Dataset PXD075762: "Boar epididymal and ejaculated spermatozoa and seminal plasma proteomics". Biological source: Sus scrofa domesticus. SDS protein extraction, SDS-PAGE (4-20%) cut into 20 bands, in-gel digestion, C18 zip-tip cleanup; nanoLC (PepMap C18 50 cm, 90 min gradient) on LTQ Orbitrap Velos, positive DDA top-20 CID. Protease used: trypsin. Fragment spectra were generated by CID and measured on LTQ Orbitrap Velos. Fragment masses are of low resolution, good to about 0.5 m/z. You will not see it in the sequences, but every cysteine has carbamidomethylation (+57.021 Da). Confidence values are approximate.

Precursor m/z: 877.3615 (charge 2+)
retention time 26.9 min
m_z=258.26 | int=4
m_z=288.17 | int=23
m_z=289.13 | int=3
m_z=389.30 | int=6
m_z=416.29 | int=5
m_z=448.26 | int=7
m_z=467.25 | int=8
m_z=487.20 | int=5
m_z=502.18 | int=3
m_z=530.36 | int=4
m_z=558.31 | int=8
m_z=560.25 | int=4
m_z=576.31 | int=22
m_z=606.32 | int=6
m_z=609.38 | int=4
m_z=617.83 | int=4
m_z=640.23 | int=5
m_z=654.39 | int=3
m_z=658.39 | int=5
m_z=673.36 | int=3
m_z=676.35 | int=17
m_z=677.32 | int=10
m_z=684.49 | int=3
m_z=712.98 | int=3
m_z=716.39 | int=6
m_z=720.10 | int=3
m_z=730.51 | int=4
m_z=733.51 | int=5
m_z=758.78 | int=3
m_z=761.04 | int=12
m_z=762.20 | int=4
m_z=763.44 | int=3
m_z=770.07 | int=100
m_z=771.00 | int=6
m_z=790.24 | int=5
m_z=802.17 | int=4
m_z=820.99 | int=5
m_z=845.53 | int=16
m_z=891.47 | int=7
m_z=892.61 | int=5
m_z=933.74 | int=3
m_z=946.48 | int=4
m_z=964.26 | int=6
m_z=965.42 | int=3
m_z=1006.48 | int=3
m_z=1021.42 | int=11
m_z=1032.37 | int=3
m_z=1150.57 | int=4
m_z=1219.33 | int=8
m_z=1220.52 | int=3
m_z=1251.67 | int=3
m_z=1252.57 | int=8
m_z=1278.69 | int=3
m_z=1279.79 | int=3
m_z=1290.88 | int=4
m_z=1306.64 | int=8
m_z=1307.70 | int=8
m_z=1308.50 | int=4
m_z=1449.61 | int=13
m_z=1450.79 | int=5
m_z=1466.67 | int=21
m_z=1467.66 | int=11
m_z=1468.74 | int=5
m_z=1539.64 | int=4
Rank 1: NTPYKEGTPCASCPGD
Reliability: high, 99%
Elemental formula: C71H108N20O28S2 | Calculated mass: 1752.7083 Da | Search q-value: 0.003
Ions assigned:
770.07	y14++
288.17	y3
576.31	a5
1466.67	b13
1449.61	b13-NH3
761.04	y14-H2O++
1467.66	b13 M+1
1021.42	y10
1306.64	b12
1307.70	b12 M+1
891.47	b8
716.39	b6-NH3
606.32	y6
1450.79	b13-NH3 M+1
733.51	b6
1150.57	y11
946.48	y9-H2O